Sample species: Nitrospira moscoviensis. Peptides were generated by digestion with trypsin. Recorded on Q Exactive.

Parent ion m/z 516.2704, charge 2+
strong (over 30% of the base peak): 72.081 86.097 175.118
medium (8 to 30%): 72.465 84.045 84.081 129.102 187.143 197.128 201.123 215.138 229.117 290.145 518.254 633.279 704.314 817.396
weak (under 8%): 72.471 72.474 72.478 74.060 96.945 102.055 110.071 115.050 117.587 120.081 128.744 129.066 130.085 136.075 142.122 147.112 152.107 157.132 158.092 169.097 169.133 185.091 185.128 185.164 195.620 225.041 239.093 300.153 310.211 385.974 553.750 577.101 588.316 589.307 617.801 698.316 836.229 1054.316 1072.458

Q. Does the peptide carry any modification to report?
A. No modifications to list.

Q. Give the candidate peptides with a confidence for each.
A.
1. LTLADVEDR (prob. 0.99)

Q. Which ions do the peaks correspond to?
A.
immonium L/I 86.097
immonium V 72.081
y_1 175.118
a_2 187.143
y_7 817.396
y_6 704.314
y_4 518.254
b_2-H2O 197.128
b_2 215.138
y_5 633.279
int. VE 229.117
immonium E-H2O 84.045
int. VE-CO 201.123
y_2 290.145
b_3-H2O 310.211
immonium E 102.055
int. LA-CO 157.132
y_1-NH3 158.092
int. LAD 300.153
int. LA 185.128
immonium T 74.060

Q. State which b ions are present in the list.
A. b2.

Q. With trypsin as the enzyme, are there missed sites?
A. There are none.

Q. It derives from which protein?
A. Putative 4'-phosphopantetheinyl transferase HetI (NITMOv2_2460, A0A0K2GD50), residues 16 to 24.